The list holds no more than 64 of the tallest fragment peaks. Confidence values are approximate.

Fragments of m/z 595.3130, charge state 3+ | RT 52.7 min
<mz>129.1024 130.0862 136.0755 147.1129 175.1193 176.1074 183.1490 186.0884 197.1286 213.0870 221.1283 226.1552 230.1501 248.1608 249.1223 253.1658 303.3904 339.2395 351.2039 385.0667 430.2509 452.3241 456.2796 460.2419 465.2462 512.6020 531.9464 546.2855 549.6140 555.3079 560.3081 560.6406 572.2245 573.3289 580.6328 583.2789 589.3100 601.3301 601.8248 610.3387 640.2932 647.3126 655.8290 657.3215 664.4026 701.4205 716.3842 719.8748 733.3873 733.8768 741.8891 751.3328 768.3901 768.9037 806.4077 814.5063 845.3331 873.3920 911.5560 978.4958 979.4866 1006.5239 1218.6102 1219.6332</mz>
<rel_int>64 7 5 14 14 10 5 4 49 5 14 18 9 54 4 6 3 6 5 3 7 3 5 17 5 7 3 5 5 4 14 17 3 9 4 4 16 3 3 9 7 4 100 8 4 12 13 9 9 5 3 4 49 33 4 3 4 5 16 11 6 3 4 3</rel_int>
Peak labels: 129.1024 (y1-H2O); 130.0862 (y1-NH3); 147.1129 (y1); 230.1501 (y2-H2O); 248.1608 (y2); 339.2395 (internal PLK); 452.3241 (internal PLKL); 456.2796 (y8²⁺); 460.2419 (y4); 555.3079 (y5-H2O); 573.3289 (y5); 589.3100 (precursor-H2O³⁺); 664.4026 (internal PLKLPD); 701.4205 (y6); 733.3873 (y13-NH3²⁺); 741.8891 (y13²⁺); 814.5063 (y7); 911.5560 (y8)
Suggested sequence: [+57.0215]-IMQEEGQPLKLPDTK, likely

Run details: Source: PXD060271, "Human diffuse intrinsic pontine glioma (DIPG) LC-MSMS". Sample organism: Homo sapiens. The sample was digested using trypsin. Spectra from Q Exactive HF, fragmentation method HCD.